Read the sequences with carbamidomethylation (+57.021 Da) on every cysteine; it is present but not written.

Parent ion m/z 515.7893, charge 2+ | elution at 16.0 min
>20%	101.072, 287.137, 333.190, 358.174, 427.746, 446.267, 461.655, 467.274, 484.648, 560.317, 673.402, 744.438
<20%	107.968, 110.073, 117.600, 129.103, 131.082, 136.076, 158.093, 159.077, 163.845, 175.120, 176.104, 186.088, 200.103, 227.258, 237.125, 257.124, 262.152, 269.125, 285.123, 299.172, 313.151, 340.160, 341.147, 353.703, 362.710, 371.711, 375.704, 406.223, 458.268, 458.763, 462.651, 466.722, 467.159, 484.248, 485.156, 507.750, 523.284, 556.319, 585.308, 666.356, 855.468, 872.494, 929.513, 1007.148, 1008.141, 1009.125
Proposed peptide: TGQAINIASR, 99%
Formula: C42H75N15O15 | Intensity explained: 62% | Bonds covered: 9 of 9 | Observed mass: 1029.564 Da
Matched peaks:
ion	m/z
y(7)	744.438
y(5)	560.317
y(6)	673.402
imm Q	101.072
b(3)	287.137
y(8)-H2O++	427.746
y(3)	333.190
y(4)	446.267
b(4)	358.174
b(2)	159.077
y(1)	175.120
y(8)	872.494
a(2)	131.082
int GQ	186.088
y(2)	262.152
y(9)	929.513
int QA	200.103
y(8)-NH3	855.468
b(4)-NH3	341.147
int GQA	257.124
b(6)	585.308
y(1)-NH3	158.093
b(3)-H2O	269.125
b(4)-H2O	340.160
int AIN	299.172

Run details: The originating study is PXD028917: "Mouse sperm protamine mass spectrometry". Sample species: Mus musculus. Recorded for this sample: material: sperm; extract: acid-extracted protein, gel band of protamine 1 and 2. Peptides were generated by digestion with trypsin. The instrument in this experiment was Q Exactive.